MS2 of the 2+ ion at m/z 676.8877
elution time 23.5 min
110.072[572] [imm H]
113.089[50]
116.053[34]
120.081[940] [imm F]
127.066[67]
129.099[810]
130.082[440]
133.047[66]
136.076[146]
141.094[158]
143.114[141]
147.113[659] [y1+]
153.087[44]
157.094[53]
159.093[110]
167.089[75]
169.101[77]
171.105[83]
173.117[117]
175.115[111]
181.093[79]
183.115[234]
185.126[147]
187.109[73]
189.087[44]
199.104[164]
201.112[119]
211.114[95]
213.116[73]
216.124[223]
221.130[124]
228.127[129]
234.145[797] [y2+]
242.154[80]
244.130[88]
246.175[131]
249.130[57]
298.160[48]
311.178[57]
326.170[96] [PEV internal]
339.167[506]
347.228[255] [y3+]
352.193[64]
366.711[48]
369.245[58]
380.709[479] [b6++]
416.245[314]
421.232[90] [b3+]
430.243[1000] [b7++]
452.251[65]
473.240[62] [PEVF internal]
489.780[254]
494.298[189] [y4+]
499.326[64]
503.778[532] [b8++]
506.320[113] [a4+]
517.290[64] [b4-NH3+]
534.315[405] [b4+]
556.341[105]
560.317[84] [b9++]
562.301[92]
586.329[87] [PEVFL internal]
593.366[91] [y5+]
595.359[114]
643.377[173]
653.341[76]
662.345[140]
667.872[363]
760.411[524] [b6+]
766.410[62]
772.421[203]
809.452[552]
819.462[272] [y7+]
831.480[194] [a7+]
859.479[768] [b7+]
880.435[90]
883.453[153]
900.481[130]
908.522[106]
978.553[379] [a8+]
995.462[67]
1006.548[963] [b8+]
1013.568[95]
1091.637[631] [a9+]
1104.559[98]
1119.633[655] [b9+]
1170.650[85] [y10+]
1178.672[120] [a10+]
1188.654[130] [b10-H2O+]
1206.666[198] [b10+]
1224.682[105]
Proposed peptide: [Delta:H(2)C(2)]-RTHLPEVFLSK
ID confidence: likely, 75%
Measured neutral mass: 1351.761 Da

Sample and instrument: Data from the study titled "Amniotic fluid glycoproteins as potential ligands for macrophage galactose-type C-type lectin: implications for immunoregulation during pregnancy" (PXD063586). Derived from Homo sapiens. Recorded for this sample: material: amniotic fluid. Enzymatic digestion was performed using trypsin. The instrument was Orbitrap Exploris 480.